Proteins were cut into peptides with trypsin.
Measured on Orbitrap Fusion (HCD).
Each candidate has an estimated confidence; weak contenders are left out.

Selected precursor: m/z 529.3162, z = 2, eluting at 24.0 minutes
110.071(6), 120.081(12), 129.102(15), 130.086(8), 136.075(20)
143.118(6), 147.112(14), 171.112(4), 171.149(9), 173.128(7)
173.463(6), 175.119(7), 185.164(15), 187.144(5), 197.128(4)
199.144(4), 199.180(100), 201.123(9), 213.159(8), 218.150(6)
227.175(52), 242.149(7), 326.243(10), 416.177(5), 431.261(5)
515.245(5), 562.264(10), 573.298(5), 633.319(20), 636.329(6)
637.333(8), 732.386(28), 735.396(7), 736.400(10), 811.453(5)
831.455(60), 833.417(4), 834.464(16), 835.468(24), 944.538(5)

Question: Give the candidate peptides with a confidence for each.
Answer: IIVVSDNVAK (0.99)

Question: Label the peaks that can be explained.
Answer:
* 199.180 = a2
* 831.455 = y8
* 227.175 = b2
* 732.386 = y7
* 633.319 = y6
* 129.102 = y1-H2O
* 185.164 = IV-CO internal
* 147.112 = y1
* 326.243 = b3
* 171.149 = VV-CO internal
* 201.123 = y2-NH3
* 213.159 = IV internal
* 130.086 = y1-NH3
* 218.150 = y2
* 143.118 = VA-CO internal
* 944.538 = y9
* 416.177 = VSDN internal
* 431.261 = y4
* 199.144 = VV internal
* 171.112 = VA internal

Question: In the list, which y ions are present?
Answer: y1, y2, y4, y6, y7, y8 and y9.

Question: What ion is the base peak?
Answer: m/z 199.180 represents a2, namely the first 2 residues (II), charge 1+, minus CO.